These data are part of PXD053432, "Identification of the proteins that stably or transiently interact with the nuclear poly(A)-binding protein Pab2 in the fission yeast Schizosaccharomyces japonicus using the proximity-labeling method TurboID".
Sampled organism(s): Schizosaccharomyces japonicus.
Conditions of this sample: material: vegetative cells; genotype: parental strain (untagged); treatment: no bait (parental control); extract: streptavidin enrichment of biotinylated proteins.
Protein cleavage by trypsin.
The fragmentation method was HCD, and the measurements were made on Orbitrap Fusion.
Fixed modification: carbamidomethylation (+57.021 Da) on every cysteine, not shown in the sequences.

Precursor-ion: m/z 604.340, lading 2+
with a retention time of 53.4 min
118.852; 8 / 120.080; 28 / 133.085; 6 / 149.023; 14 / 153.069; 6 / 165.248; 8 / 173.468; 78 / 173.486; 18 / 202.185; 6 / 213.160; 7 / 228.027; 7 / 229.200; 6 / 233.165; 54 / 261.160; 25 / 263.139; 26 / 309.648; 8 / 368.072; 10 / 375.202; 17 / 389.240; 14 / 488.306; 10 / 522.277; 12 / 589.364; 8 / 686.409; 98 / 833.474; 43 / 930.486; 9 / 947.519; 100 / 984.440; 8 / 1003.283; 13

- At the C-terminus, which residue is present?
  The residue is lysine (K).

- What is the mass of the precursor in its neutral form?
  It comes to 1206.665 Da, via (m/z − 1.00728) × 2.

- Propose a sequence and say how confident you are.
  FLNFPTVLEK
Reliability: 99%

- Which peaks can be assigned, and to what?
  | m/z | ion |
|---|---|
| 947.519 | y8 |
| 686.409 | y6 |
| 233.165 | a2 |
| 833.474 | y7 |
| 120.080 | immonium F |
| 261.160 | b2 |
| 375.202 | b3 |
| 389.240 | y3 |
| 522.277 | b4 |
| 488.306 | y4 |
| 930.486 | y8-NH3 |
| 589.364 | y5 |
| 213.160 | internal-VL |

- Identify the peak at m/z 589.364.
  Peak at m/z 589.364, assigned y5: the last 5 residues (TVLEK), charge 1+.

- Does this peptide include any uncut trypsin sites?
  The peptide contains none.

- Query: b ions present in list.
  b2, b3 and b4.